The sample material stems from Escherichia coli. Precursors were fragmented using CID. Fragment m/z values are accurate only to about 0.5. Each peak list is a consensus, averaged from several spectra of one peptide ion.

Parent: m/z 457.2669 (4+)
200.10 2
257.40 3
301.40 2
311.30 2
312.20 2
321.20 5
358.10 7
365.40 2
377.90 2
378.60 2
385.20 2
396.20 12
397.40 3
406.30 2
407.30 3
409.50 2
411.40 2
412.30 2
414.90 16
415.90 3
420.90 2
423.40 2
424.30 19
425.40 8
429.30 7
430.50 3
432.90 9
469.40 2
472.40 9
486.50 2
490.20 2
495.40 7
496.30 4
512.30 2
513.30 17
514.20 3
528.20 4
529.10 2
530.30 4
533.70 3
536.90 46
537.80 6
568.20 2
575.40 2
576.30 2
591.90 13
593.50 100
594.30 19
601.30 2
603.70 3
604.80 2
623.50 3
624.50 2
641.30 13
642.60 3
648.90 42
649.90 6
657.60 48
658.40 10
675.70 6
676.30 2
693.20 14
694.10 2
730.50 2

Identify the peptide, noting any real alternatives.
QVTIAQLEDVKPLLMK 99%

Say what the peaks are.
601.30 -> y_5+ | 414.90 -> y_7++ | 472.40 -> y_8++ | 536.90 -> y_9++ | 593.50 -> y_10++ | 396.20 -> y_10+++ | 657.60 -> y_11++ | 693.20 -> y_12++ | 513.30 -> b_5+ | 641.30 -> b_6+ | 424.30 -> b_4-H2O+ | 514.20 -> b_5+ isotope

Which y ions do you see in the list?
y5, y7, y8, y9, y10, y11 and y12.

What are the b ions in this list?
b5 and b6.

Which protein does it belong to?
High-affinity zinc uptake system protein ZnuA (znuA, P39172), residues 101 to 116.